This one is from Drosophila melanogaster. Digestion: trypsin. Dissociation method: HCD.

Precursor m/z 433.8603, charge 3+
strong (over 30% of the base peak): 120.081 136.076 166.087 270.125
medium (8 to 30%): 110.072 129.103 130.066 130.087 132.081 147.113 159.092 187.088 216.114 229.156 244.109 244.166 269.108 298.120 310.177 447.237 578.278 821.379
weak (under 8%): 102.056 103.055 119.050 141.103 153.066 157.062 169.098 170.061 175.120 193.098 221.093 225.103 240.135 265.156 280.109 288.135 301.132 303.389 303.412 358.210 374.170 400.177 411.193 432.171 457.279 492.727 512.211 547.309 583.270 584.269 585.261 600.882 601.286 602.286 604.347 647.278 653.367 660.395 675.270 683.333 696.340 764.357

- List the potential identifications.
  1) EWYGWMHYK, probability 99%

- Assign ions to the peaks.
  [(136.076, "Imm-Y"), (578.278, "y4"), (159.092, "Imm-W"), (821.379, "y6"), (129.103, "y1-H2O"), (447.237, "y3"), (310.177, "y2"), (147.113, "y1"), (110.072, "Imm-H"), (130.087, "y1-NH3"), (298.120, "b2-H2O"), (764.357, "y5"), (411.193, "y6++"), (432.171, "int(MHY)"), (512.211, "int(GWMH)"), (288.135, "a2"), (374.170, "y5-NH3++"), (492.727, "y7++"), (102.056, "a1")]

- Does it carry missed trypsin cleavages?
  None were missed.

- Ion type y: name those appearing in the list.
  y1, y2, y3, y4, y5, y6 and y7.

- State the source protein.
  NADH dehydrogenase [ubiquinone] 1 alpha subcomplex subunit 12 (ND-B17.2, Q9VQD7), residues 83 to 91.